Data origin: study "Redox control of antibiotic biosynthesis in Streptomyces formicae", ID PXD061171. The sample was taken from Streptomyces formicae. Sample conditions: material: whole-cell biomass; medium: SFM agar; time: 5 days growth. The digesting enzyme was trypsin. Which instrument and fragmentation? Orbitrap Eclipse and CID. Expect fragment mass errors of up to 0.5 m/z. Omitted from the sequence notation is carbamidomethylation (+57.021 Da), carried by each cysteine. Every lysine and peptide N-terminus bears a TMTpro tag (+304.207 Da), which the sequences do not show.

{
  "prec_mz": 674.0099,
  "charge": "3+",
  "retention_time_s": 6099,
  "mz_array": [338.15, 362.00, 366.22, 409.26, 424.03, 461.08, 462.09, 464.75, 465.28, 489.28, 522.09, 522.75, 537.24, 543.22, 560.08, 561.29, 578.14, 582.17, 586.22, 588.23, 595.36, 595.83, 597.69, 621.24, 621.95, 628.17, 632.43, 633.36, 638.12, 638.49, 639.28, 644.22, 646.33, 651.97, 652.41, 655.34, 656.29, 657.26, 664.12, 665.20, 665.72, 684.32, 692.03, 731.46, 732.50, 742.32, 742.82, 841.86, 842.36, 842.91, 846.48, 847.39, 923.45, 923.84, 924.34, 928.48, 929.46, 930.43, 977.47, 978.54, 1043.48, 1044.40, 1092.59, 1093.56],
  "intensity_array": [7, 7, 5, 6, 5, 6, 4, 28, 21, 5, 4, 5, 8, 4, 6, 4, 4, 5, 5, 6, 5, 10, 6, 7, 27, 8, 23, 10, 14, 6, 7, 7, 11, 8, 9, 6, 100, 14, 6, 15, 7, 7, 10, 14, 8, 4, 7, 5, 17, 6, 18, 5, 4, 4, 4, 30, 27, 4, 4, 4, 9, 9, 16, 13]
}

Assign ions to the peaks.
338.15 = y_2, 409.26 = y_3, 464.75 = y_7 2+, 537.24 = y_4, 595.36 = b_8 2+, 632.43 = b_3, 633.36 = b_3 M+1, 684.32 = y_5, 731.46 = b_4, 732.50 = b_4 M+1, 842.36 = b_12 2+, 846.48 = b_5, 847.39 = b_5 M+1, 923.45 = b_13 2+, 928.48 = y_7, 977.47 = b_6, 1043.48 = y_8, 1092.59 = b_7, 1093.56 = b_7 M+1

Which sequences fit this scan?
DLVVDMDPFFQAYR (prob. 0.99)

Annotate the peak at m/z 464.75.
m/z 464.75 represents y_7 2+, namely the last 7 residues (PFFQAYR), charge 2+.

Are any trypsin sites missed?
No missed cleavages.

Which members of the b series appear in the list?
b3, b4, b5, b6, b7, b8, b12 and b13.